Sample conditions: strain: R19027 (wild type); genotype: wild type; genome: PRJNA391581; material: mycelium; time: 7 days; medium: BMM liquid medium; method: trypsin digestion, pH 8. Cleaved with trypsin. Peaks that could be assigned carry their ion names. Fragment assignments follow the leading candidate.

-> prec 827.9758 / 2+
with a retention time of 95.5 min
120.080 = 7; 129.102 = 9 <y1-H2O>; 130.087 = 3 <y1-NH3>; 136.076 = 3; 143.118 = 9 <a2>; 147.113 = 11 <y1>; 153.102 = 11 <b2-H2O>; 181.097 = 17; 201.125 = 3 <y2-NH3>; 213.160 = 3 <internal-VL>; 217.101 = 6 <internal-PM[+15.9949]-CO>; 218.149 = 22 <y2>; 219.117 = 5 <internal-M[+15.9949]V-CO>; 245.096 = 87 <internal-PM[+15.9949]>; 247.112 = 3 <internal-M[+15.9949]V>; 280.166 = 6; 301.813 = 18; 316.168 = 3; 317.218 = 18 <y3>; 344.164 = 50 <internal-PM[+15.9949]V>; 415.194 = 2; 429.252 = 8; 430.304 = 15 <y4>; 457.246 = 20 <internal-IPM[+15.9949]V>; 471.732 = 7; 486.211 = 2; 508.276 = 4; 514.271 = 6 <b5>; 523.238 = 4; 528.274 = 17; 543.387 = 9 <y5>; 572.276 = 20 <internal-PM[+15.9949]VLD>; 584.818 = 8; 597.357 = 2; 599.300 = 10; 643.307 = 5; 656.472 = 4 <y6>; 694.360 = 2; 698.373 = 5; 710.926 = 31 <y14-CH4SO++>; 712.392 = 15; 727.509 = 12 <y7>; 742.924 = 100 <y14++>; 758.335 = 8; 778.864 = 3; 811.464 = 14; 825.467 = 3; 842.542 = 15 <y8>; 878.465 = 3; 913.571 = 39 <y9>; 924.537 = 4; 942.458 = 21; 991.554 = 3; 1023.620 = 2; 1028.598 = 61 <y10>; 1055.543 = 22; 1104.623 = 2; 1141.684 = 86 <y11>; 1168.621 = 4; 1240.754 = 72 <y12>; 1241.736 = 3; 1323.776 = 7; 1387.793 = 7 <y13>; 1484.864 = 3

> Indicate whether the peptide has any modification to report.
Yes, as follows: oxidation on M4.

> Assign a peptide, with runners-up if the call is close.
GIPM[+15.9949]VLDADALLLVAK (confident)

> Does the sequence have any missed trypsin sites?
Missed sites: 0.